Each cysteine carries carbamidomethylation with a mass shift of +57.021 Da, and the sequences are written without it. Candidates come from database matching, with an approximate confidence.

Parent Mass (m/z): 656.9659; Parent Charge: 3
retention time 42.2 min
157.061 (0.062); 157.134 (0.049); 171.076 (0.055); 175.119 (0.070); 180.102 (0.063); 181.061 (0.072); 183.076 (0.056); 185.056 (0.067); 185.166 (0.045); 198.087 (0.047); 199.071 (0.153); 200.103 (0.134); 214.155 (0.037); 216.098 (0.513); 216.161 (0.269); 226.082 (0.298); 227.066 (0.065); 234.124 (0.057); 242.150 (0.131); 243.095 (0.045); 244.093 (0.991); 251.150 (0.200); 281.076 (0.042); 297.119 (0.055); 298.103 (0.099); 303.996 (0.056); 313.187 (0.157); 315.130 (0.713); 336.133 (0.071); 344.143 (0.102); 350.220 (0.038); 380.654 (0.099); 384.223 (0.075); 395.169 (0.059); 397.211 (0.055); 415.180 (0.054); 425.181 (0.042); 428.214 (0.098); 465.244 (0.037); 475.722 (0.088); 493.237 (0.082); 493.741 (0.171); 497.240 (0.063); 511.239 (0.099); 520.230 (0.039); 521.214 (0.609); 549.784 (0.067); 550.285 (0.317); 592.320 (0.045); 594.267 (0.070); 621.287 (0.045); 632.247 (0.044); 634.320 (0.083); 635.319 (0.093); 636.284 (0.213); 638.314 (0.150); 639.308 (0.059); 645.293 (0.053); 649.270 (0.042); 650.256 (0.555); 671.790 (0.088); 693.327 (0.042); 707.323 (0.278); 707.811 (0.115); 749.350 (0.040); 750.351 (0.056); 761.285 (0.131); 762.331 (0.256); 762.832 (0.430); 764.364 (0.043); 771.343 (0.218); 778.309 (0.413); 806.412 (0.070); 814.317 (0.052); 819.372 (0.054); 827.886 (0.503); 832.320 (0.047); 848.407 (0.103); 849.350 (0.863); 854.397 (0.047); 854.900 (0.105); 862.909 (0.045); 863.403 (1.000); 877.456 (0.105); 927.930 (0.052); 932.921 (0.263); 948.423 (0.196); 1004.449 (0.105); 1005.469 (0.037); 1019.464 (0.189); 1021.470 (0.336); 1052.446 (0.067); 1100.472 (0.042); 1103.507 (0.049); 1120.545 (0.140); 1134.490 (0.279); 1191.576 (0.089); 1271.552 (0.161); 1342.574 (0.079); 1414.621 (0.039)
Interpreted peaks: 175.119 y1, 521.214 y4, 650.256 y5, 778.309 y6, 849.350 y7, 425.181 y7++, 948.423 y8, 1019.464 y9, 1134.490 y10, 1271.552 y11, 636.284 y11++, 1342.574 y12, 671.790 y12++, 707.323 y13++, 771.343 y14++, 827.886 y15++, 863.403 y16++, 927.930 y17++, 244.093 b2, 315.130 b3, 428.214 b4, 475.722 b9++, 1021.470 b10, 511.239 b10++, 1120.545 b11, 1191.576 b12, 632.247 y5-H2O, 761.285 y6-NH3, 380.654 y6-H2O++, 832.320 y7-NH3, 762.331 y14-H2O++, 762.832 y14-NH3++, 819.372 y15-NH3++, 854.397 y16-H2O++, 854.900 y16-NH3++, 226.082 b2-H2O, 227.066 b2-NH3, 297.119 b3-H2O, 298.103 b3-NH3, 1004.449 b10-NH3, 1103.507 b11-NH3, 216.098 a2, 200.103 internal-QA, 214.155 internal-IQ-CO, 242.150 internal-IQ, 313.187 internal-AIQ, 384.223 internal-AIQA, 395.169 internal-AAHD
Sequence: NEAIQAAHDAVAQEGQ[+0.9840]CR
Certainty: strong, 90%
Other candidates: nothing close
Theoretical neutral mass: 1967.8756 Da
Explained intensity: 73%
Neutral mass: 1967.876 Da
Order not shown by the fragments: G15-C17

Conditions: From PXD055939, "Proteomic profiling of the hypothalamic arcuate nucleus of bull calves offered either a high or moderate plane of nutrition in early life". Taxon: Bos taurus. Experimental condition: material: hypothalamic arcuate nucleus. The proteins had been digested by trypsin. Fragmentation was carried out by HCD, with Q Exactive HF as the instrument.